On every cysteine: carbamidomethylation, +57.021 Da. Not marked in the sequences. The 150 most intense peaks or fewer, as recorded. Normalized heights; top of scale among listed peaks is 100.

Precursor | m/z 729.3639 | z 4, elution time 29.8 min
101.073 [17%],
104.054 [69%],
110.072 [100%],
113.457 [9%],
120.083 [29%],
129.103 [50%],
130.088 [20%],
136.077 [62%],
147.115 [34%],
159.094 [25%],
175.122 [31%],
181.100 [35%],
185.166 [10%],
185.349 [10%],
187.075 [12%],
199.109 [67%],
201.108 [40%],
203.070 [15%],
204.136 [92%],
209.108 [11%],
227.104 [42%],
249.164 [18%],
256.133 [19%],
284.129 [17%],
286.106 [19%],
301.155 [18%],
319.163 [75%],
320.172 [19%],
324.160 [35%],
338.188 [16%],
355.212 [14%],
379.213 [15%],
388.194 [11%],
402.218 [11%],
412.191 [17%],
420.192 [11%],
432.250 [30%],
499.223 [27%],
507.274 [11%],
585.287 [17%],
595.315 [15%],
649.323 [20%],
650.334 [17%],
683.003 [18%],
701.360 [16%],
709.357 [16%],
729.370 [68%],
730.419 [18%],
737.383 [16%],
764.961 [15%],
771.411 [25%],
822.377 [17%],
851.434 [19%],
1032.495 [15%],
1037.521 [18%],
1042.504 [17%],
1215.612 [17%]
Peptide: MPPEPGEQSPIHQIQHAWNAAYIDGK (good)
Mods: none
Molecular formula: C130H192N36O39S
Precursor error: +13.6 ppm
Share of listed intensity explained: 64%
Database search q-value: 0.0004
Measured neutral mass: 2913.426 Da
Peak labels:
* 101.073 = imm Q
* 104.054 = imm M
* 110.072 = imm H
* 129.103 = y1-H2O
* 130.088 = y1-NH3
* 136.077 = imm Y
* 147.115 = y1
* 159.094 = imm W
* 187.075 = internal GE
* 199.109 = internal PE-CO
* 201.108 = a2
* 204.136 = y2
* 227.104 = internal PE
* 284.129 = internal EPG
* 301.155 = y3-H2O
* 319.163 = y3
* 324.160 = internal PPE
* 379.213 = internal IHQ
* 420.192 = internal NAAY
* 432.250 = y4
* 499.223 = internal PGEQS
* 507.274 = internal HQIQ
* 595.315 = y5
* 649.323 = y6-NH3
* 737.383 = y7
* 851.434 = y8
* 1032.495 = b18^2
* 1037.521 = y9

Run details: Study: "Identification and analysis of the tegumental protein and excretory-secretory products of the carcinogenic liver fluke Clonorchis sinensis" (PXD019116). Organisms in this study: Rattus norvegicus and Clonorchis sinensis. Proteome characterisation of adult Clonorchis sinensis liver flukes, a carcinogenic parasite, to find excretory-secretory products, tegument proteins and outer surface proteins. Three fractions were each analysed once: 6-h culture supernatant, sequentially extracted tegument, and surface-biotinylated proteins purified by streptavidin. Sample conditions: time: adult stage. The sample was digested using trypsin. MS/MS acquired on LTQ Orbitrap Elite.